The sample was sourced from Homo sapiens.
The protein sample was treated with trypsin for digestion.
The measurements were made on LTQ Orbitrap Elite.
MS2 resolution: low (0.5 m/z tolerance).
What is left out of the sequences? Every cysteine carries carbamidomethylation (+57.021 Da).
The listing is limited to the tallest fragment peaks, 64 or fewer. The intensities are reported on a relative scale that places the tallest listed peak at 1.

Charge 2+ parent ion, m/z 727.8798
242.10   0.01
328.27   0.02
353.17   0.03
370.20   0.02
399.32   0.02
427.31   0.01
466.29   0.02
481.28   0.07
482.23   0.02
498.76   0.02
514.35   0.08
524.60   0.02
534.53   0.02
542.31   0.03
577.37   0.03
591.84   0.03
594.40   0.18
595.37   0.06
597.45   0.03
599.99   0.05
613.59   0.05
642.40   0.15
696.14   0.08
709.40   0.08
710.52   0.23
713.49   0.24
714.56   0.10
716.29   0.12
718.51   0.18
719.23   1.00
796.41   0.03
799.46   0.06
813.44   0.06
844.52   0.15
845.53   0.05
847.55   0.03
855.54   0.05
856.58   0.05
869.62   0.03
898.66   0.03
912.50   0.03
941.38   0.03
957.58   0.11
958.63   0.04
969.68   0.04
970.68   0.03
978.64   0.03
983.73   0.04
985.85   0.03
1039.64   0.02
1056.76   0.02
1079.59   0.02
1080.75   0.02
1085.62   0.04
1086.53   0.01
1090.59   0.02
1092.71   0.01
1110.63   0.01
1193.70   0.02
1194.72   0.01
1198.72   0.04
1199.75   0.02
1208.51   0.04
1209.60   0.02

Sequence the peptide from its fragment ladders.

A precursor at m/z 727.8798 with charge 2+ means a neutral mass of 1453.745 Da.

y series read C-terminus first; origin at water plus a proton (19.018):
y(n) 328.27: +309.25 = an unresolved gap
y(n) 399.32: +71.05 = A
y(n) 514.35: +115.03 = D
y(n) 642.40: +128.05 = K/Q
y(n) 713.49: +71.09 = A
y(n) 844.52: +131.03 = M
y(n) 957.58: +113.06 = L/I
y(n) 1085.62: +128.04 = K/Q
y(n) 1198.72: +113.10 = L/I
Remaining mass between the last y ion and MH+: 256.03 = a gap consistent with K/Q + K/Q

For the b series, read from the N-terminus and start from a proton (1.007):
b(n) 370.20: +369.19 = an unresolved gap
b(n) 813.44: +443.24 = an unresolved gap

Putting the steps together: [gap 256.03]L(K/Q)LMA(K/Q)DA[gap 309.25]. This is not a full sequence. L stands for leucine or isoleucine, which have the same mass.

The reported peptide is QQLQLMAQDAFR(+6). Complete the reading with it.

QQ weighs 256.117, for the gap of 256.03.
FR(+6) weighs 309.190, for the gap of 309.25.
Total: 1453.744 Da calculated, 1453.745 Da from the precursor.

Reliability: 99%
Fragment assignments:
m/z 328.27: y2
m/z 353.17: b3-NH3
m/z 370.20: b3
m/z 399.32: y3
m/z 481.28: b4-NH3
m/z 482.23: b4-NH3 iso1
m/z 514.35: y4
m/z 594.40: b5-NH3
m/z 595.37: b5-NH3 iso1
m/z 599.99: y10²⁺
m/z 642.40: y5
m/z 713.49: y6
m/z 714.56: y6 iso1
m/z 719.23: precursor-H2O²⁺
m/z 796.41: b7-NH3
m/z 813.44: b7
m/z 844.52: y7
m/z 845.53: y7 iso1
m/z 957.58: y8
m/z 958.63: y8 iso1
m/z 1085.62: y9
m/z 1086.53: y9 iso1
m/z 1110.63: b10-NH3
m/z 1198.72: y10
m/z 1199.75: y10 iso1